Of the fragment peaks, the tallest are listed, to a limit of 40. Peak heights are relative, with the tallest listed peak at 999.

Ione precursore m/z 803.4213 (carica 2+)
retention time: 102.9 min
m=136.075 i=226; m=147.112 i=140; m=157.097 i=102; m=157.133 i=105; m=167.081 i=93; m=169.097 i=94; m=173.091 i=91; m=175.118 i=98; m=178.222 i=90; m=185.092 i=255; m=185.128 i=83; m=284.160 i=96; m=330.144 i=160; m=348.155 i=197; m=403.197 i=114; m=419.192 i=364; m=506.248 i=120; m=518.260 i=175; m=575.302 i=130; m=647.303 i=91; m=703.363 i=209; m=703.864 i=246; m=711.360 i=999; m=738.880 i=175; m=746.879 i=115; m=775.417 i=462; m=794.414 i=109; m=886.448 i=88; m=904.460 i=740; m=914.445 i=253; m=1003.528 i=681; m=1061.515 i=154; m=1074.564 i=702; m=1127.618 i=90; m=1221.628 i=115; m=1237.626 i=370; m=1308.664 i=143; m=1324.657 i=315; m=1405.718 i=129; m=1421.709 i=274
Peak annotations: 147.112 y1+, 575.302 y5+, 775.417 y7+, 904.460 y8+, 1003.528 y9+, 1074.564 y10+, 1221.628 y11+, 1308.664 y12+, 1421.709 y13+, 711.360 y13++, 746.879 y14++, 185.128 b2+, 886.448 y8-H2O+, 157.133 a2+, 794.414 prec-H2O++, 157.097 int AP[Oxidation]-CO, 185.092 int AP[Oxidation], 330.144 int P[Oxidation]SF-H2O, 348.155 int P[Oxidation]SF, 419.192 int AP[Oxidation]SF, 518.260 int P[Oxidation]SFAV, 647.303 int P[Oxidation]SFAVE
Rank 1: IAP[Oxidation]SFAVESIEDALK
Estimated confidence: 0.70
Observed mass: 1604.828 Da

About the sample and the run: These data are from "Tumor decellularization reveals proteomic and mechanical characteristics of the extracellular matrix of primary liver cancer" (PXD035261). The sample derives from Homo sapiens. The enzyme used for digestion was trypsin. Fragmentation by HCD; spectra measured on Orbitrap Fusion Lumos.